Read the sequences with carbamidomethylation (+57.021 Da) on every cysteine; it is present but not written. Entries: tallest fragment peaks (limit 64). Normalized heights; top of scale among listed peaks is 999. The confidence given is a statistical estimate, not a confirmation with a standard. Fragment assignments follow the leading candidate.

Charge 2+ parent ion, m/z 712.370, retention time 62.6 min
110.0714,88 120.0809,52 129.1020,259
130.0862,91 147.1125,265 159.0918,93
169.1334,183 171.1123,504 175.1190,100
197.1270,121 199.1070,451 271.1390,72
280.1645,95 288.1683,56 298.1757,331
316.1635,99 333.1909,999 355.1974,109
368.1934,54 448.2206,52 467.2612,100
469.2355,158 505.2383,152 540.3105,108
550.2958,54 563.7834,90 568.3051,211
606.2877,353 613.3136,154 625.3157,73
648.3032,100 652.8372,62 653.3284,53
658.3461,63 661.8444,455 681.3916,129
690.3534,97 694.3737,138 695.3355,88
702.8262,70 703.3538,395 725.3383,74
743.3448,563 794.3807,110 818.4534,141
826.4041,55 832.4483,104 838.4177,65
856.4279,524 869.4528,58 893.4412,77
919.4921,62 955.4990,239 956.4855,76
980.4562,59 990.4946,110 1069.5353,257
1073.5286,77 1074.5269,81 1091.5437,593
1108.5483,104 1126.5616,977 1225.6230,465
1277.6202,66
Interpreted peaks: {"imm H": 110.07, "y1-H2O": 129.10, "y1-NH3": 130.09, "y1": 147.11, "imm W": 159.09, "internal-PV-CO": 169.13, "a2": 171.11, "internal-PV": 197.13, "b2": 199.11, "internal-VGN": 271.14, "b3-H2O": 280.16, "b3": 298.18, "y2-NH3": 316.16, "y2": 333.19, "b4": 355.20, "internal-PVGN": 368.19, "y3": 448.22, "internal-PVGNV": 467.26, "b5": 469.24, "y4": 505.24, "a6": 540.31, "b6-H2O": 550.30, "y10++": 563.78, "b6": 568.31, "y5": 606.29, "y11++": 613.31, "y12-H2O++": 652.84, "y12-NH3++": 653.33, "y12++": 661.84, "b7": 681.39, "precursor-H2O++": 703.35, "y6-H2O": 725.34, "y6": 743.34, "b8": 818.45, "y7-H2O": 838.42, "y7": 856.43, "b9": 919.49, "y8": 955.50, "y9": 1069.54, "b11-H2O": 1073.53, "b11-NH3": 1074.53, "b11": 1091.54, "y10-H2O": 1108.55, "y10": 1126.56, "y11": 1225.62, "b12": 1277.62}
Matches:
1. TPVGNVIHTGDWK (very strong, 99%)
PTMs: none
Formula: C64H98N18O19
Calculated monoisotopic mass: 1422.7256 Da
Backbone bonds with an ion: 12 of 12
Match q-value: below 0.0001
Measured neutral mass: 1422.725 Da
Residues the ladder does not order: none

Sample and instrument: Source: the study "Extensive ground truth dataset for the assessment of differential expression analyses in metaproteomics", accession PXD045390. Cleaved with trypsin. Setup: Orbitrap Exploris 480, HCD.